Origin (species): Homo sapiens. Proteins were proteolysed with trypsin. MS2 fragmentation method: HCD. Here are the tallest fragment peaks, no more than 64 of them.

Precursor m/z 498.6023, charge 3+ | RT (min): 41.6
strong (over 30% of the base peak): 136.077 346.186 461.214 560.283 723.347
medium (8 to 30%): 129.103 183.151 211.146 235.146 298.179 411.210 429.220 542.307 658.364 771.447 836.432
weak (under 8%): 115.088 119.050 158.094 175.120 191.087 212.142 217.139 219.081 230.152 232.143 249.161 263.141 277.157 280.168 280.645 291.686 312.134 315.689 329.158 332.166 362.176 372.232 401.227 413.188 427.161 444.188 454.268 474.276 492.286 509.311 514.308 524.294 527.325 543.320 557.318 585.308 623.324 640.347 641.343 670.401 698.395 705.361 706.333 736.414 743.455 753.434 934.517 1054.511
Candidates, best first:
1. TKPLSMLYVDNGR, 0.98
Mass error: +9.5 ppm
Bond coverage: 10 of 12
Protein: Nodal homolog (NODAL, Q96S42)
Protein's organism: Homo sapiens
Measured neutral mass: 1492.785 Da
Residues the ladder does not order: T1-K2, P3-L4
Matched peaks:
y1 175.120
y2 232.143
y3 346.186
y4 461.214
y5 560.283
y5(2+) 280.645
y6 723.347
y6(2+) 362.176
y7 836.432
y9 1054.511
b2 230.152
b5 527.325
b6 658.364
b7 771.447
b8 934.517
y1-NH3 158.094
y3-NH3 329.158
y4-NH3 444.188
b2-H2O 212.142
b5-H2O 509.311
b6-H2O 640.347
b6-NH3 641.343
b7-H2O 753.434
a7 743.455
internal PL-CO 183.151
internal SM-CO 191.087
internal PL 211.146
internal SM 219.081
internal YV-CO 235.146
internal LY-CO 249.161
internal YV 263.141
internal LY 277.157
internal PLS-H2O 280.168
internal PLS 298.179
internal LSM 332.166
internal PLSM 429.220
internal PLSML 542.307
Imm-Y 136.077